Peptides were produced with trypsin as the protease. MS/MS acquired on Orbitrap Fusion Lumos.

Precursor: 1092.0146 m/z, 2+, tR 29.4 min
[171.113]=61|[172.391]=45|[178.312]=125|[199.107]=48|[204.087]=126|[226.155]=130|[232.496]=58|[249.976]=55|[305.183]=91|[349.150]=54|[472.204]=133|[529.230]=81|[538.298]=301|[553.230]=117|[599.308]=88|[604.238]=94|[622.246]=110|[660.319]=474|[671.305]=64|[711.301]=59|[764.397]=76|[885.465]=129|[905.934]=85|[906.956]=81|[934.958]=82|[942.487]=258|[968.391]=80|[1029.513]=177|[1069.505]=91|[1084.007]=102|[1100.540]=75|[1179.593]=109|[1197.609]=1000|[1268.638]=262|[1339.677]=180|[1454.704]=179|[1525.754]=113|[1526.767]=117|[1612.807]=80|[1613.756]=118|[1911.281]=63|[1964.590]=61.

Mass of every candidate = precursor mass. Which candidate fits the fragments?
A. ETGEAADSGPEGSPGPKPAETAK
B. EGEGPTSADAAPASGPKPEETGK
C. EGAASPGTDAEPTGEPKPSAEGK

Selected: B, EGEGPTSADAAPASGPKPEETGK. Matched fragment ions of the b and y series: 1 for A, 14 for B and 6 for C.

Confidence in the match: confident, 99%
Peak annotations:
171.113 → internal PT-CO
199.107 → internal PT
226.155 → internal PK
305.183 → y3
472.204 → internal PTSAD
538.298 → internal PASGPK
553.230 → b6-H2O
599.308 → y12++
660.319 → y6
711.301 → b8-H2O
885.465 → y8
905.934 → y19++
942.487 → y9
968.391 → b11-H2O
1029.513 → y10
1100.540 → y11
1179.593 → y12-H2O
1197.609 → y12
1268.638 → y13
1339.677 → y14
1454.704 → y15
1525.754 → y16
1526.767 → y16 isotope
1612.807 → y17